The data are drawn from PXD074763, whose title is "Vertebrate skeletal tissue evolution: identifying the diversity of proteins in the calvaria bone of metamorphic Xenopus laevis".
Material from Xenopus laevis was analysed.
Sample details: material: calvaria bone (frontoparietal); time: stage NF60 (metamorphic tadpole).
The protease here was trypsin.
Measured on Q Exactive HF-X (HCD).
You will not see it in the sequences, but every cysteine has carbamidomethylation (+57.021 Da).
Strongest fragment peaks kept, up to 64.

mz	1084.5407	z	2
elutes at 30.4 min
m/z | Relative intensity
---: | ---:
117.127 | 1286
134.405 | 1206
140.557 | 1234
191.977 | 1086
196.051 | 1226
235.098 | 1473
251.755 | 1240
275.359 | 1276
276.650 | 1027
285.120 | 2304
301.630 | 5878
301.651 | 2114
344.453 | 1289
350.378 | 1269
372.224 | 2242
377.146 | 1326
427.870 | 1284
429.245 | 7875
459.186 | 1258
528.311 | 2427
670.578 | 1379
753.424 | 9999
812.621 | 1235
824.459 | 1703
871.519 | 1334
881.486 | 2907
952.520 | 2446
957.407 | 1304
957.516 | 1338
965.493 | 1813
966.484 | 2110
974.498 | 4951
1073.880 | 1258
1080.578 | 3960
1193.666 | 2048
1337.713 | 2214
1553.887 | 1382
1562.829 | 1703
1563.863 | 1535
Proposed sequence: GYP[Oxidation]GNTGPAGSLGAAGAPGAVGPAGK [0.35]
Precursor neutral mass: 2167.067 Da
Identified fragments: internal P[Oxidation]GN = 285.12 | y4 = 372.22 | y5 = 429.25 | y6 = 528.31 | y9 = 753.42 | y10 = 824.46 | y11 = 881.49 | y12 = 952.52 | b11-H2O = 957.41 | y24-H2O²⁺ = 965.49 | y24²⁺ = 974.50 | y14 = 1080.58 | y15 = 1193.67 | y17 = 1337.71 | y20 = 1562.83